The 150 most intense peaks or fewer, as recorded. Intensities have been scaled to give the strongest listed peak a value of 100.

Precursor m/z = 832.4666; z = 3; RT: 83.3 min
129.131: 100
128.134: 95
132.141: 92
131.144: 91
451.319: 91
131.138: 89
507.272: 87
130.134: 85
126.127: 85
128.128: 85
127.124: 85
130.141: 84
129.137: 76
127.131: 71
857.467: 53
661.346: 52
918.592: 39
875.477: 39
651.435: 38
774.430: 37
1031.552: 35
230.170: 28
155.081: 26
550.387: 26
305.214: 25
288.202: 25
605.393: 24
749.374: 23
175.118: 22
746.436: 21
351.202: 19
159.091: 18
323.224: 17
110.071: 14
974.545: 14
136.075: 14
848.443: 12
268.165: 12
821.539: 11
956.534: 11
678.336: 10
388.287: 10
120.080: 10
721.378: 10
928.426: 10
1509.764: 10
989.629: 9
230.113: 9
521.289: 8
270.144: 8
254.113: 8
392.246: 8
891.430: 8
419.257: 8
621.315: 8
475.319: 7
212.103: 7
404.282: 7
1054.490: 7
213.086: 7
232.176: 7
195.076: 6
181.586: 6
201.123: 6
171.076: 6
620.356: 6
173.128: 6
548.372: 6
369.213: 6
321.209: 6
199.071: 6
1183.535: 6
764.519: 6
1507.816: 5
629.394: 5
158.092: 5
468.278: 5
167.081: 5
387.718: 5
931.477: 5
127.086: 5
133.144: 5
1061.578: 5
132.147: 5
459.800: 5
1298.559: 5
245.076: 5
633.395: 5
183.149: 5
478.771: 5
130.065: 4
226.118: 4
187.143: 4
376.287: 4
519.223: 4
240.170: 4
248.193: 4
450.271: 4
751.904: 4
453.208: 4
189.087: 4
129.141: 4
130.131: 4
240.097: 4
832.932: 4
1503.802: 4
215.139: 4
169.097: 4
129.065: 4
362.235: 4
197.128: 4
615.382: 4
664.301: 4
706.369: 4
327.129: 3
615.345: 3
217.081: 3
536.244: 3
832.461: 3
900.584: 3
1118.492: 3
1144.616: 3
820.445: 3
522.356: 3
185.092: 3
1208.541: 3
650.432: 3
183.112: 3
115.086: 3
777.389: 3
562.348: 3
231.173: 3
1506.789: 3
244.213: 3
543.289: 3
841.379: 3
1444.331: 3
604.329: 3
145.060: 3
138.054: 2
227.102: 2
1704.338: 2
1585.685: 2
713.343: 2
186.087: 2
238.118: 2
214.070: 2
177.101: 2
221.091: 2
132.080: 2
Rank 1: [TMTpro]-SDPGITVSTQTDAPGLTVK[TMTpro]
Match confidence: 99%
Mods: a TMTpro tag on the N-terminus and a TMTpro tag on K19; Formula: C96[13C]14H185N23[15N]4O37; Monoisotopic mass: 2494.3776 Da; Matched intensity: 74%; Cleavages seen: 15 of 18; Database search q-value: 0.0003; From protein: MORC family CW-type zinc finger protein 3 (Morc3, F7BJB9); Taxon: Mus musculus; Precursor neutral mass: 2494.378 Da
Explained peaks: tag reporter (126.127), int. PG-CO (127.086), tag reporter (127.124), tag reporter (127.131), tag reporter (128.128), tag reporter (128.134), tag reporter (129.131), tag reporter (129.137), tag reporter (129.141), tag reporter (130.131), tag reporter (130.134), tag reporter (130.141), tag reporter (131.138), tag reporter (131.144), tag reporter (132.141), tag reporter (132.147), tag reporter (133.144), int. PG (155.081), int. AP (169.097), int. ST-H2O (171.076), int. TV-CO (173.128), int. TV-H2O (183.112), int. DP-CO (185.092), int. IT-CO (187.143), int. ST (189.087), int. IT-H2O (197.128), int. TD-H2O (199.071), int. TV (201.123), int. TQ-H2O (212.103), int. DP (213.086), int. IT (215.139), int. TD (217.081), int. APG (226.118), int. TQ (230.113), int. PGI (268.165), whole tag (305.214), int. PGIT (369.213), b1 (392.246), y1 (451.319), y6^2 (459.800), int. PGITV (468.278), b2 (507.272), y2 (550.387), b3 (604.329), y3 (651.435), b4 (661.346), a5 (746.436), y4 (764.519), b5 (774.430), y5 (821.539), p^3 (832.461), b6-H2O (857.467), b6 (875.477), y6-H2O (900.584), y6 (918.592), b7-H2O (956.534), b7 (974.545), y7 (989.629), b8 (1061.578), b9-H2O (1144.616)

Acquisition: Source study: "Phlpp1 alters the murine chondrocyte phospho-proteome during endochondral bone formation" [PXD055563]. Sample organism: Mus musculus. Recorded for this sample: material: chondrocytes; extract: total protein (unenriched); fraction: 01. The protein sample was treated with trypsin for digestion. Instrument of acquisition: Orbitrap Fusion Lumos.